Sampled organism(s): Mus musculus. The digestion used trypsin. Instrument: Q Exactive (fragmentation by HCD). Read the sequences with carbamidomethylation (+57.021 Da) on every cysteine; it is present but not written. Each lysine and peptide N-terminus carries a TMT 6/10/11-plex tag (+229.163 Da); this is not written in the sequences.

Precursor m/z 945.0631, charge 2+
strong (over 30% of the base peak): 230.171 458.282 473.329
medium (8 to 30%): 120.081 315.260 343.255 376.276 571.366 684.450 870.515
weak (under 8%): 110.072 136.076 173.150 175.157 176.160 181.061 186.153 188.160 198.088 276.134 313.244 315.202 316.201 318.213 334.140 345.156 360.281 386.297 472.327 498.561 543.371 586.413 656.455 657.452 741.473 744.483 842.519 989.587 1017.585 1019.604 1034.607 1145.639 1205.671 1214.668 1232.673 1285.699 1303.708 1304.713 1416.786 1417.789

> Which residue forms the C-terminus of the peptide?
Lysine (K)

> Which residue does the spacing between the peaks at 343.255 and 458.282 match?
Between the peaks lies a gap of 115.027, matching aspartate (D), for which the residue mass is 115.027.

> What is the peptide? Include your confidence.
IDLLGEFQSALPK (99%)

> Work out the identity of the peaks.
120.08 imm(F) | 230.17 whole tag | 276.13 FQ internal | 315.26 a1 | 334.14 GEF internal | 343.26 b1 | 376.28 y1 | 458.28 b2 | 473.33 y2 | 543.37 a3 | 571.37 b3 | 586.41 y3 | 656.46 a4 | 657.45 y4 | 684.45 b4 | 741.47 b5 | 744.48 y5 | 842.52 a6 | 870.52 b6 | 989.59 a7 | 1017.59 b7 | 1019.60 y7 | 1145.64 b8 | 1205.67 y9 | 1214.67 b9-H2O | 1232.67 b9 | 1285.70 b10-H2O | 1303.71 b10 | 1304.71 b10 isotope | 1416.79 b11 | 1417.79 b11 isotope

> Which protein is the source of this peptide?
Interferon-stimulated 20 kDa exonuclease-like 2 (Isg20l2, Q3U1G5), residues 116 to 128.

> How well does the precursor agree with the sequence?
The expected m/z is 945.0610, making the error +2.2 ppm.